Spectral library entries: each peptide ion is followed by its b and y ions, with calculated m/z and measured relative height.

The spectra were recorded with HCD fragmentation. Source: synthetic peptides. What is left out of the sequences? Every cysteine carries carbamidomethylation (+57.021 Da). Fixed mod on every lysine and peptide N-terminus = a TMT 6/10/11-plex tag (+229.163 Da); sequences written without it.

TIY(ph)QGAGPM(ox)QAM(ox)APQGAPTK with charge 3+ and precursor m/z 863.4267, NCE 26
mz: 287.69, rel: 3, ann: y3^2
mz: 331.22, rel: 2, ann: b1
mz: 376.28, rel: 7, ann: y1
mz: 444.30, rel: 4, ann: b2
mz: 464.28, rel: 75, ann: y7^2
mz: 477.32, rel: 3, ann: y2
mz: 499.80, rel: 18, ann: y8^2
mz: 574.38, rel: 86, ann: y3
mz: 608.83, rel: 2, ann: y10^2
mz: 645.41, rel: 12, ann: y4
mz: 687.33, rel: 12, ann: b3
mz: 702.43, rel: 29, ann: y5
mz: 794.90, rel: 13, ann: y13^2
mz: 815.39, rel: 10, ann: b4
mz: 823.42, rel: 14, ann: y14^2
mz: 830.49, rel: 5, ann: y6
mz: 872.41, rel: 6, ann: b5
mz: 927.55, rel: 100, ann: y7
mz: 943.45, rel: 41, ann: b6
mz: 998.58, rel: 18, ann: y8
mz: 1000.47, rel: 29, ann: b7
mz: 1145.62, rel: 11, ann: y9
mz: 1216.66, rel: 4, ann: y10
mz: 1244.56, rel: 7, ann: b9
mz: 1372.62, rel: 5, ann: b10
mz: 1443.65, rel: 7, ann: b11
mz: 1590.69, rel: 6, ann: b12
mz: 1661.73, rel: 19, ann: b13

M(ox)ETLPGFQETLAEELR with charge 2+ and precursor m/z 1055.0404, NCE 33
mz: 175.12, rel: 34, ann: y1
mz: 288.20, rel: 54, ann: y2
mz: 377.21, rel: 21, ann: b1
mz: 417.25, rel: 26, ann: y3
mz: 506.25, rel: 23, ann: b2
mz: 546.29, rel: 7, ann: y4
mz: 607.30, rel: 39, ann: b3
mz: 617.33, rel: 11, ann: y5
mz: 618.32, rel: 2, ann: y10^2
mz: 695.35, rel: 10, ann: y12^2
mz: 720.38, rel: 73, ann: b4
mz: 730.41, rel: 7, ann: y6
mz: 751.90, rel: 2, ann: y13^2
mz: 817.43, rel: 2, ann: b5
mz: 831.46, rel: 21, ann: y7
mz: 874.45, rel: 3, ann: b6
mz: 960.50, rel: 8, ann: y8
mz: 1021.52, rel: 6, ann: b7
mz: 1088.56, rel: 10, ann: y9
mz: 1149.58, rel: 2, ann: b8
mz: 1235.63, rel: 4, ann: y10
mz: 1278.62, rel: 3, ann: b9
mz: 1292.65, rel: 9, ann: y11
mz: 1379.67, rel: 1, ann: b10
mz: 1389.70, rel: 100, ann: y12
mz: 1492.76, rel: 2, ann: b11
mz: 1502.78, rel: 12, ann: y13
mz: 1603.83, rel: 9, ann: y14
mz: 1692.84, rel: 1, ann: b13
mz: 1732.88, rel: 5, ann: y15

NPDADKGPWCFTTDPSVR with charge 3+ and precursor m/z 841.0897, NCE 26
mz: 175.12, rel: 5, ann: y1
mz: 344.21, rel: 9, ann: b1
mz: 458.27, rel: 95, ann: y4
mz: 550.31, rel: 2, ann: b6^2
mz: 556.29, rel: 8, ann: b3
mz: 578.82, rel: 3, ann: b7^2
mz: 720.39, rel: 4, ann: b9^2
mz: 742.36, rel: 10, ann: b5
mz: 775.39, rel: 2, ann: y7
mz: 800.40, rel: 3, ann: b10^2
mz: 873.94, rel: 2, ann: b11^2
mz: 890.46, rel: 11, ann: y13^2
mz: 922.46, rel: 1, ann: y8
mz: 924.46, rel: 1, ann: b12^2
mz: 974.98, rel: 1, ann: b13^2
mz: 983.49, rel: 7, ann: y15^2
mz: 1032.50, rel: 100, ann: b14^2
mz: 1082.49, rel: 1, ann: y9
mz: 1089.53, rel: 8, ann: y17^2
mz: 1174.08, rel: 2, ann: b17^2

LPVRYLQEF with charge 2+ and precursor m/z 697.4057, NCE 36
mz: 166.09, rel: 8, ann: y1
mz: 295.13, rel: 1, ann: y2
mz: 343.25, rel: 40, ann: b1
mz: 348.24, rel: 9, ann: b4^2
mz: 429.77, rel: 2, ann: b5^2
mz: 440.31, rel: 2, ann: b2
mz: 486.32, rel: 4, ann: b6^2
mz: 539.38, rel: 7, ann: b3
mz: 550.34, rel: 12, ann: b7^2
mz: 614.87, rel: 15, ann: b8^2
mz: 855.44, rel: 4, ann: y6
mz: 971.62, rel: 3, ann: b6
mz: 1051.56, rel: 100, ann: y8
mz: 1099.68, rel: 3, ann: b7
mz: 1228.73, rel: 2, ann: b8

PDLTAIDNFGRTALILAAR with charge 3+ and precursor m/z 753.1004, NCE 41
mz: 175.12, rel: 100, ann: y1
mz: 246.16, rel: 16, ann: y2
mz: 317.19, rel: 11, ann: y3
mz: 430.28, rel: 22, ann: y4
mz: 442.25, rel: 78, ann: b2
mz: 543.36, rel: 17, ann: y5
mz: 555.33, rel: 22, ann: b3
mz: 651.89, rel: 82, ann: y12^2
mz: 656.38, rel: 28, ann: b4
mz: 801.46, rel: 24, ann: y15^2
mz: 828.53, rel: 31, ann: y8
mz: 840.50, rel: 16, ann: b6
mz: 857.97, rel: 38, ann: b14^2
mz: 908.53, rel: 47, ann: y17^2
mz: 914.51, rel: 22, ann: b15^2
mz: 955.53, rel: 34, ann: b7
mz: 1006.57, rel: 11, ann: b17^2
mz: 1069.57, rel: 14, ann: b8

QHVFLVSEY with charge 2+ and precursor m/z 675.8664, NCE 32
mz: 182.08, rel: 8, ann: y1
mz: 311.12, rel: 2, ann: y2
mz: 358.23, rel: 6, ann: b1
mz: 371.22, rel: 100, ann: b4^2
mz: 398.16, rel: 3, ann: y3
mz: 427.76, rel: 74, ann: b5^2
mz: 477.29, rel: 12, ann: b6^2
mz: 495.29, rel: 32, ann: b2
mz: 497.22, rel: 1, ann: y4
mz: 520.81, rel: 8, ann: b7^2
mz: 594.36, rel: 42, ann: b3
mz: 741.42, rel: 42, ann: b4
mz: 854.51, rel: 39, ann: b5
mz: 953.58, rel: 20, ann: b6
mz: 1040.61, rel: 4, ann: b7
mz: 1169.65, rel: 1, ann: b8

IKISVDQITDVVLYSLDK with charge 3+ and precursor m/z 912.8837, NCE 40
mz: 343.25, rel: 5, ann: b1
mz: 350.76, rel: 4, ann: b2^2
mz: 376.28, rel: 39, ann: y1
mz: 407.30, rel: 4, ann: b3^2
mz: 450.82, rel: 10, ann: b4^2
mz: 491.30, rel: 15, ann: y2
mz: 500.35, rel: 6, ann: b5^2
mz: 557.87, rel: 80, ann: b6^2
mz: 604.39, rel: 12, ann: y3
mz: 621.89, rel: 54, ann: b7^2
mz: 678.44, rel: 20, ann: b8^2
mz: 691.42, rel: 27, ann: y4
mz: 700.51, rel: 4, ann: b2
mz: 728.96, rel: 9, ann: b9^2
mz: 786.47, rel: 100, ann: b10^2
mz: 813.60, rel: 4, ann: b3
mz: 836.01, rel: 11, ann: b11^2
mz: 854.48, rel: 28, ann: y5
mz: 885.54, rel: 3, ann: b12^2
mz: 900.63, rel: 3, ann: b4
mz: 967.57, rel: 18, ann: y6
mz: 999.70, rel: 2, ann: b5
mz: 1066.63, rel: 9, ann: y7
mz: 1114.72, rel: 12, ann: b6
mz: 1165.70, rel: 3, ann: y8
mz: 1242.78, rel: 7, ann: b7
mz: 1280.73, rel: 2, ann: y9
mz: 1355.87, rel: 1, ann: b8
mz: 1381.78, rel: 3, ann: y10
mz: 1571.94, rel: 4, ann: b10

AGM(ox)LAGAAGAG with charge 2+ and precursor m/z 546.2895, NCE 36
mz: 147.08, rel: 20, ann: y2
mz: 204.10, rel: 12, ann: y3
mz: 275.14, rel: 8, ann: y4
mz: 301.21, rel: 4, ann: b1
mz: 358.23, rel: 4, ann: b2
mz: 505.26, rel: 47, ann: b3
mz: 618.35, rel: 47, ann: b4
mz: 689.39, rel: 24, ann: b5
mz: 746.41, rel: 100, ann: b6
mz: 817.44, rel: 45, ann: b7
mz: 888.48, rel: 10, ann: b8
mz: 945.50, rel: 12, ann: b9

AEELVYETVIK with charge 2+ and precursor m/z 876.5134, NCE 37
mz: 301.21, rel: 28, ann: b1
mz: 376.28, rel: 80, ann: y1
mz: 430.25, rel: 41, ann: b2
mz: 489.36, rel: 48, ann: y2
mz: 559.29, rel: 100, ann: b3
mz: 588.43, rel: 20, ann: y3
mz: 672.38, rel: 97, ann: b4
mz: 689.48, rel: 30, ann: y4
mz: 771.45, rel: 86, ann: b5
mz: 818.52, rel: 18, ann: y5
mz: 934.51, rel: 27, ann: b6
mz: 981.58, rel: 33, ann: y6
mz: 1063.55, rel: 29, ann: b7
mz: 1080.65, rel: 14, ann: y7
mz: 1164.60, rel: 19, ann: b8
mz: 1193.73, rel: 7, ann: y8
mz: 1263.67, rel: 6, ann: b9
mz: 1322.78, rel: 4, ann: y9
mz: 1376.75, rel: 5, ann: b10
mz: 1451.82, rel: 3, ann: y10